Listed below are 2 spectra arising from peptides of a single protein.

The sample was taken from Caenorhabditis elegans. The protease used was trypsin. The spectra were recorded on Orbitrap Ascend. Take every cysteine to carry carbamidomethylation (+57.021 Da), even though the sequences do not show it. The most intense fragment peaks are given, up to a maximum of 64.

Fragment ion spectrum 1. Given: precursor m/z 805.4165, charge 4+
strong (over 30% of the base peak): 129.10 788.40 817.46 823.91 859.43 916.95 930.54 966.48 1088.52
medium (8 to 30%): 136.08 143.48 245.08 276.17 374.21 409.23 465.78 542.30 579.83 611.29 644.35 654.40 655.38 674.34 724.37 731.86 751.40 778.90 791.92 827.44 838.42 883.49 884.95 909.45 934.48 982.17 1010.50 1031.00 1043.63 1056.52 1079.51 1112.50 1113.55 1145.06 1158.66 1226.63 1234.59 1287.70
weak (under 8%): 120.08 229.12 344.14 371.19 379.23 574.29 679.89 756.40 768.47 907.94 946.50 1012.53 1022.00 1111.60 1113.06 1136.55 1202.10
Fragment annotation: 611.29 (y5), 724.37 (y6 +I), 838.42 (y7 +N), 909.45 (y8 +A), 1010.50 (y9 +T), 574.29 (y10(2+) +H), 1234.59 (y11 +S), 674.34 (y12(2+) +L), 731.86 (y13(2+) +D), 788.40 (y14(2+) +L), 823.91 (y15(2+) +A), 859.43 (y16(2+) +A), 916.95 (y17(2+) +D), 966.48 (y18(2+) +V), 1031.00 (y19(2+) +E), 1088.52 (y20(2+) +D), 1145.06 (y21(2+) +L), 276.17 (b2 +FK), 654.40 (b6), 817.46 (b7 +Y), 409.23 (b7(2+)), 930.54 (b8 +I), 465.78 (b8(2+)), 1043.63 (b9 +L), 1158.66 (b10 +D), 579.83 (b10(2+)), 1287.70 (b11 +E), 644.35 (b11(2+)), 751.40 (b13(2+) +VD), 129.10 (y1-18), 946.50 (y9-64), 756.40 (y14-64(2+)), 791.92 (y15-64(2+)), 827.44 (y16-64(2+)), 884.95 (y17-64(2+)), 907.94 (y17-18(2+)), 934.48 (y18-64(2+)), 1022.00 (y19-18(2+)), 1056.52 (y20-64(2+)), 1079.51 (y20-18(2+)), 1113.06 (y21-64(2+)), 1136.55 (y21-17(2+)), 229.12 (int(LD)), 245.08 (int(DE)), 344.14 (int(DEV)), 371.19 (int(DAAL)), 374.21 (int(PLY)), 379.23 (int(PAPL)), 542.30 (int(PAPLY)), 655.38 (int(PAPLYI)), 120.08 (imm F), 136.08 (imm Y)
Proposed sequence: FKPAPLYILDEVDAALDLSHTANIGM(+15.99)M(+15.99)IK
Confidence in the match: secure, 99%

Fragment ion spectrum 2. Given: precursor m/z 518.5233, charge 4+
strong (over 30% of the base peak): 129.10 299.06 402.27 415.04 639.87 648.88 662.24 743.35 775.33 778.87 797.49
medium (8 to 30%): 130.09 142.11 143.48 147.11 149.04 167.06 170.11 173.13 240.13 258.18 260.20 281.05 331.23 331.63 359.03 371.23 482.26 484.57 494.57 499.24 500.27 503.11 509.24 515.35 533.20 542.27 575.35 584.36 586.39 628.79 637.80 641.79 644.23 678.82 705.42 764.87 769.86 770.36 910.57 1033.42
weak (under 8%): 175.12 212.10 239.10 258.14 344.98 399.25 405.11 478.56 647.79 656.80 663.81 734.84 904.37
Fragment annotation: 147.11 (y1 +K), 260.20 (y2 +L), 331.23 (y3 +A), 402.27 (y4 +A), 515.35 (y5 +I), 258.18 (y5(2+)), 586.39 (y6 +A), 797.49 (y8 +PN), 399.25 (y8(2+)), 910.57 (y9 +L), 584.36 (y11(2+) +EK), 648.88 (y12(2+) +E), 705.42 (y13(2+) +L), 258.14 (b2 +KE), 533.20 (b4 +CD), 662.24 (b5 +E), 331.63 (b5(2+)), 775.33 (b6 +L), 904.37 (b7 +E), 1033.42 (b8 +E), 637.80 (b10(2+) +KL), 743.35 (b12(2+) +PN), 778.87 (b13(2+) +A), 129.10 (y1-18), 130.09 (y1-17), 575.35 (y11-18(2+)), 639.87 (y12-18(2+)), 240.13 (b2-18), 644.23 (b5-18), 628.79 (b10-18(2+)), 734.84 (b12-17(2+)), 769.86 (b13-18(2+)), 770.36 (b13-17(2+)), 212.10 (int(PN)), 371.23 (int(EKL)), 405.11 (int(ECD)), 500.27 (int(LEEK))
Proposed sequence: KECDELEEKLPNAIAALK
Confidence in the match: secure, 99%

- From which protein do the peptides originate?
  Mitotic chromosome and X-chromosome-associated protein mix-1 (mix-1, Q09591).

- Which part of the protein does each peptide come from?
  KECDELEEKLPNAIAALK (860-877), FKPAPLYILDEVDAALDLSHTANIGMMIK (1119-1147).

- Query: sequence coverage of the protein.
  Coverage: 47 of 1244 residues, 4%.